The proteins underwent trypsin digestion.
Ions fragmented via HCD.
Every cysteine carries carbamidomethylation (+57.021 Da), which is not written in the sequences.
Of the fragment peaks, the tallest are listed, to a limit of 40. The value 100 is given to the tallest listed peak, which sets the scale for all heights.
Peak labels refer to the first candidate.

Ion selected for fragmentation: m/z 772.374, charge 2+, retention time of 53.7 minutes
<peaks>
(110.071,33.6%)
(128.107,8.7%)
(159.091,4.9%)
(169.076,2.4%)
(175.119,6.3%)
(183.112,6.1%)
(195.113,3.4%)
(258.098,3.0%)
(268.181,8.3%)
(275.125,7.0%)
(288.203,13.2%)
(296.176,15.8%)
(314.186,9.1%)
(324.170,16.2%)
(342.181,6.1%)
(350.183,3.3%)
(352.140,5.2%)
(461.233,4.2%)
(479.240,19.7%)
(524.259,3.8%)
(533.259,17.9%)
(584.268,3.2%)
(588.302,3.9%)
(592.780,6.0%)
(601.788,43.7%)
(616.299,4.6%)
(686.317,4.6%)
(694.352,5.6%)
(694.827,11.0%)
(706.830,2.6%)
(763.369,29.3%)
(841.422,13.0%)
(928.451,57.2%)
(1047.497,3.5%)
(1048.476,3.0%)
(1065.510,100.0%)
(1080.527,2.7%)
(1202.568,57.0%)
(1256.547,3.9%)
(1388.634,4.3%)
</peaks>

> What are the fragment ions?
y1 = 175.119, y2 = 288.203, y5 = 694.352, y6 = 841.422, y7 = 928.451, y8 = 1065.510, y8++ = 533.259, y9 = 1202.568, y9++ = 601.788, y10++ = 694.827, b2 = 342.181, b3 = 479.240, b4 = 616.299, b9 = 1256.547, y8-H2O = 1047.497, y8-NH3 = 1048.476, y8-H2O++ = 524.259, y9-H2O++ = 592.780, y10-NH3++ = 686.317, b2-H2O = 324.170, b3-H2O = 461.233, a1 = 128.107, a2 = 314.186, a4 = 588.302, precursor-H2O++ = 763.369, int(HH) = 275.125, H immonium = 110.071, W immonium = 159.091

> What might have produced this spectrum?
(+42.01)-IWHHSFYNELR [confident]

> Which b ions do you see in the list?
b2, b3, b4 and b9.

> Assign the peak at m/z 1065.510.
Ion y8 is the peak at m/z 1065.510: the last 8 residues (HSFYNELR), charge 1+.